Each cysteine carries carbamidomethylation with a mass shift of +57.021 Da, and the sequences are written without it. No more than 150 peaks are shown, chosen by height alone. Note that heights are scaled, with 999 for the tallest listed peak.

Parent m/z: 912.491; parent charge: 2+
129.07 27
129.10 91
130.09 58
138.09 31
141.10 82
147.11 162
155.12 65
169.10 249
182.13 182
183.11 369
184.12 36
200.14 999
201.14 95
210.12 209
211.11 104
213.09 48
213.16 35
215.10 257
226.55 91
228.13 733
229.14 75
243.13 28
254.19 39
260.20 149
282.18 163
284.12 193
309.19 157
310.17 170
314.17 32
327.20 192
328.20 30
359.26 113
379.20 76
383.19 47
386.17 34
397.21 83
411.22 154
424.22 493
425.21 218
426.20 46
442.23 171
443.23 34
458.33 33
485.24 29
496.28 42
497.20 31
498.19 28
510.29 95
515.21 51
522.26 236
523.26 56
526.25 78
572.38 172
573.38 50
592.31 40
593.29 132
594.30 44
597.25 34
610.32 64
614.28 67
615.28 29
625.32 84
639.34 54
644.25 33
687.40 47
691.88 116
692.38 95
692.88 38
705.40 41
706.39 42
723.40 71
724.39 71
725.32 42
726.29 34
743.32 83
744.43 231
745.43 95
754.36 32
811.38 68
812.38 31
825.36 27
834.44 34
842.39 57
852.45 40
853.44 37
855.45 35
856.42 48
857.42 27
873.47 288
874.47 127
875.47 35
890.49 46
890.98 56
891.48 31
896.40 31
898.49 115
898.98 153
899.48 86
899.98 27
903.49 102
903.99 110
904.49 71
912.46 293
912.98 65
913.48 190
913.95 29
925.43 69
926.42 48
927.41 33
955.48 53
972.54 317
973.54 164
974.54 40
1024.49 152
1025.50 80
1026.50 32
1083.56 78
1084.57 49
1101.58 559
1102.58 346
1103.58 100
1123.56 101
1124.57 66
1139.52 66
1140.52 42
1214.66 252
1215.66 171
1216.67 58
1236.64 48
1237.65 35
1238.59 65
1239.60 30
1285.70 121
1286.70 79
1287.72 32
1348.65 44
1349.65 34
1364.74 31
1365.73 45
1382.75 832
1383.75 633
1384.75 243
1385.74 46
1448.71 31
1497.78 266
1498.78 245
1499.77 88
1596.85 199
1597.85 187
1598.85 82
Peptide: QVVDPAIEVQ(deam)GDNVVIK (99%)
Calculated monoisotopic mass: 1822.9676 Da
Intensity explained: 75%
Bonds covered: 15 of 16
Species: Fervidobacterium pennivorans
Measured neutral mass: 1822.967 Da
Order not shown by the fragments: Q1-V2
Interpreted peaks: y1 147.11, y2 260.20, y3 359.26, y4 458.33, y5 572.38, y6 687.40, y7 744.43, y8 873.47, y9 972.54, y10 1101.58, y11 1214.66, y12 1285.70, y13 1382.75, y13++ 691.88, y14 1497.78, y15 1596.85, b2 228.13, b3 327.20, b4 442.23, b6 610.32, b7 723.40, b8 852.45, y1-H2O 129.10, y1-NH3 130.09, y8-H2O 855.45, y10-H2O 1083.56, y13-H2O 1364.74, y13-NH3 1365.73, b2-H2O 210.12, b2-NH3 211.11, b3-H2O 309.19, b3-NH3 310.17, b4-H2O 424.22, b5-NH3 522.26, b6-H2O 592.31, b6-NH3 593.29, b7-H2O 705.40, b8-H2O 834.44, b13-H2O 1348.65, a2 200.14, prec-H2O++ 903.49, int PA-CO 141.10, int PA 169.10, int DP 213.09, int VI 213.16, int VD 215.10, int IE 243.13, int PAI 282.18, int DPA 284.12, int VVD 314.17, int GDNV 386.17, int DPAI 397.21, int VVDP 411.22, int PAIEV 510.29, int PAIEVQ(deam) 639.34, a2 iso1 201.14, b2 iso1 229.14, b3 iso1 328.20, b4 iso1 443.23, b5-NH3 iso1 523.26, y5 iso1 573.38, b6-NH3 iso1 594.30, y13++ iso1 692.38, y13++ iso2 692.88, y7 iso1 745.43, y8 iso1 874.47, y8 iso2 875.47, prec-H2O++ iso1 903.99, prec-H2O++ iso2 904.49, y9 iso1 973.54, y9 iso2 974.54, y10-H2O iso1 1084.57, y10 iso1 1102.58, y10 iso2 1103.58, y11 iso1 1215.66, y11 iso2 1216.67, y12 iso1 1286.70, b13-H2O iso1 1349.65, y13 iso1 1383.75, y13 iso2 1384.75, y14 iso1 1498.78, y14 iso2 1499.77, y15 iso1 1597.85, y15 iso2 1598.85

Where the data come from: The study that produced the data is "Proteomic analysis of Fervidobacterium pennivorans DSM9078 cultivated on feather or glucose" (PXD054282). Origin (species): Fervidobacterium pennivorans DSM 9078. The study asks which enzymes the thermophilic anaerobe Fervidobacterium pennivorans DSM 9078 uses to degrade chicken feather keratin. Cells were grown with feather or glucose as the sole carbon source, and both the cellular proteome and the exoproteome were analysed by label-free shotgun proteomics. Recorded for this sample: strain: DSM 9078; genome: CP003260. The digestion used trypsin. The peptides were measured on Orbitrap Exploris 480.